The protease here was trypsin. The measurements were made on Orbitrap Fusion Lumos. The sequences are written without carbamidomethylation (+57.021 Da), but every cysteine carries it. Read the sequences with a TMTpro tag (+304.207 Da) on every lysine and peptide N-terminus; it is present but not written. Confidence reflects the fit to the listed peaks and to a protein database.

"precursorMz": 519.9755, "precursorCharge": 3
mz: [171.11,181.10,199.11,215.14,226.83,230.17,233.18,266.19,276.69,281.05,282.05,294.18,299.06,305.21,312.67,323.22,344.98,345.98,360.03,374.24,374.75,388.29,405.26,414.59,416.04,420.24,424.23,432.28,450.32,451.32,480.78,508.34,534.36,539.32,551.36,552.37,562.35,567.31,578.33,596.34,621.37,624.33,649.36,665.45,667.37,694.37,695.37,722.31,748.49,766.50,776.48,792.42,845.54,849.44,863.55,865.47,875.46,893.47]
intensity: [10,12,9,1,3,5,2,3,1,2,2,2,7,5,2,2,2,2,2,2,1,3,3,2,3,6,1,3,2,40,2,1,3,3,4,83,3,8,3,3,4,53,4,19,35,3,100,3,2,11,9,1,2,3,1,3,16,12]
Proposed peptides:
- S(fo)FGAPTITK (highly likely, 90%)
Mods: formylation on S1
Elemental formula: C59[13C]14H118N12[15N]4O20
Mass error: -0.8 ppm
Intensity explained: 83%
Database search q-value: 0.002
Precursor neutral mass: 1556.905 Da
Order not fixed by the main ion series: none
Peaks accounted for: {"171.11": "int PT-CO", "181.10": "int PT-H2O", "199.11": "int PT", "215.14": "int TI", "276.69": "y2^2", "305.21": "whole tag", "374.75": "y4-H2O^2", "420.24": "b1", "432.28": "y5^2", "451.32": "y1", "534.36": "y2-H2O", "539.32": "a2", "552.37": "y2", "567.31": "b2", "596.34": "a3", "624.33": "b3", "665.45": "y3", "667.37": "a4", "695.37": "b4", "748.49": "y4-H2O", "766.50": "y4", "792.42": "b5", "845.54": "y5-H2O", "863.55": "y5", "865.47": "a6", "875.46": "b6-H2O", "893.47": "b6"}